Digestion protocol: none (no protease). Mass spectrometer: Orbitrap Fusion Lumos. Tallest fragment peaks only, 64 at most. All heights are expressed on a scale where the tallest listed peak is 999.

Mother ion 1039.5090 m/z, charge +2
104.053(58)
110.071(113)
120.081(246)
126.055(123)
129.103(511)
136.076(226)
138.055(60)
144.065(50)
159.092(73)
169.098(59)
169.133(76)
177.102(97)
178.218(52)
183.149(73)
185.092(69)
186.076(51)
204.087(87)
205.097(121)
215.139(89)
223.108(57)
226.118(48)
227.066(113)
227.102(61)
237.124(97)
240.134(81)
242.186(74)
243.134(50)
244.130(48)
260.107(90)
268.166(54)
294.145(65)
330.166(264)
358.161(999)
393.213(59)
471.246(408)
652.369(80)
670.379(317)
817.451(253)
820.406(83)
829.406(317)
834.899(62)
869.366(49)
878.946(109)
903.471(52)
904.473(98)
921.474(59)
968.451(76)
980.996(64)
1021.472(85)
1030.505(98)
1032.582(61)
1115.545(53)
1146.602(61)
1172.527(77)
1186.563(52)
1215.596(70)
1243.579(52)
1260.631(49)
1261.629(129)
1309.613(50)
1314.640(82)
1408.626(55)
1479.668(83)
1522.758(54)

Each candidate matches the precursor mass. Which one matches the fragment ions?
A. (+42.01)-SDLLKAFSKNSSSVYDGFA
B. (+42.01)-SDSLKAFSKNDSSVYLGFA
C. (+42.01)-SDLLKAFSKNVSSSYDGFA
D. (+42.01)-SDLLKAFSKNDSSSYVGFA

Answer: D
Matched b and y ions by option: 11 for A, 2 for B, 11 for C and 14 for D.

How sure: secure
Peak annotations: b3 at 358.16; b4 at 471.25; b6 at 670.38; a3 at 330.17; b7 at 817.45; immonium F at 120.08; immonium Y at 136.08; b11 at 1261.63; internal-GF at 205.10; b2-H2O at 227.07; precursor-H2O++ at 1030.51; b8 at 904.47; internal-GF-CO at 177.10; y2 at 237.12; y14 at 1479.67; b6-H2O at 652.37; internal-LK at 242.19; y3 at 294.15; b15-NH3++ at 834.90; b10 at 1146.60; b9 at 1032.58; y4 at 393.21; y13 at 1408.63; b14 at 1522.76; y12-H2O at 1243.58